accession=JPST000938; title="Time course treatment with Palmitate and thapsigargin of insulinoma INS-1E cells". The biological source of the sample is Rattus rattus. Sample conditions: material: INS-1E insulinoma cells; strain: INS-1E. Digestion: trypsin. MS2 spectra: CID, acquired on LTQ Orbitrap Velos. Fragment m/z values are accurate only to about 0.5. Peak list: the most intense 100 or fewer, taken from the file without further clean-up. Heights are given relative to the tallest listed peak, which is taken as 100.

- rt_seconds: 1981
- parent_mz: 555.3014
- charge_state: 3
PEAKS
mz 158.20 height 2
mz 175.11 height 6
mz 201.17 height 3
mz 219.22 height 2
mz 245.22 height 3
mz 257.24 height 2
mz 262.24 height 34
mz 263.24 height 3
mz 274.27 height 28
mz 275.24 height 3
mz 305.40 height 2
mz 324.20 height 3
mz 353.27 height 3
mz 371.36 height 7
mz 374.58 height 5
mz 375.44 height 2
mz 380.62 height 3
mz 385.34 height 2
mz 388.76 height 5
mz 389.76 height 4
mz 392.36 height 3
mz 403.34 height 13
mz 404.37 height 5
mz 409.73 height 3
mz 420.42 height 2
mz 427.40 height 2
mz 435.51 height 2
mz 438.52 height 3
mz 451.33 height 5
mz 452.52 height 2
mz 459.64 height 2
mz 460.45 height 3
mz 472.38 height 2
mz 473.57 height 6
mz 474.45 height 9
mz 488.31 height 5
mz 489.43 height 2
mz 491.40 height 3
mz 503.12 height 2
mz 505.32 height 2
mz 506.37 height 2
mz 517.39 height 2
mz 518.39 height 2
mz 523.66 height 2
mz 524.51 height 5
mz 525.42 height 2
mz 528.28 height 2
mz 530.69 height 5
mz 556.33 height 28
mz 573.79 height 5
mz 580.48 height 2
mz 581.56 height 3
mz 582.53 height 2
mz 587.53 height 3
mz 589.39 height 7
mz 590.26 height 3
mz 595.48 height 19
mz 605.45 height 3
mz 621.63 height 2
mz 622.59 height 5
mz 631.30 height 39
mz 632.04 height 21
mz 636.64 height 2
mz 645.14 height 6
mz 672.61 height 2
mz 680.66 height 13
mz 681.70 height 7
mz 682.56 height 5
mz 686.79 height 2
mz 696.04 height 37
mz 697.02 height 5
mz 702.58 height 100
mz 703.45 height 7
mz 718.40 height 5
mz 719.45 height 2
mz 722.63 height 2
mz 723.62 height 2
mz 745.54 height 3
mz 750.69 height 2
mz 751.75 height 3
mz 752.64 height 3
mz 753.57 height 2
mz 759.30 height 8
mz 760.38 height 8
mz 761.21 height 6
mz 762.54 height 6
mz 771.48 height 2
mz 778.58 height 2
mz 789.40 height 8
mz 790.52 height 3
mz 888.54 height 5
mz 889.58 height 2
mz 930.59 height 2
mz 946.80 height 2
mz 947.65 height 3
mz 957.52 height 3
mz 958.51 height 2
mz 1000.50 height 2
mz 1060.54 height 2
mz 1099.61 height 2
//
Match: (itraq8)-SVREVAEADEVR, probability 0.99
Mods: an iTRAQ 8-plex tag on the N-terminus
Monoisotopic mass: 1662.8844 Da
Precursor mass error: -1.2 ppm
Cleavages seen: 9 of 11
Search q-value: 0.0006
Assignments: y1 (175.11); y2-NH3 (257.24); y2 (274.27); b1 (392.36); y3 (403.34); y3 isotope (404.37); b2 (491.40); y5 (589.39); y5 isotope (590.26); b9^2 (631.30); b10^2 (696.04); y6 (718.40); y6 isotope (719.45); b11^2 (745.54); y7 (789.40); y7 isotope (790.52); y8 (888.54); y8 isotope (889.58)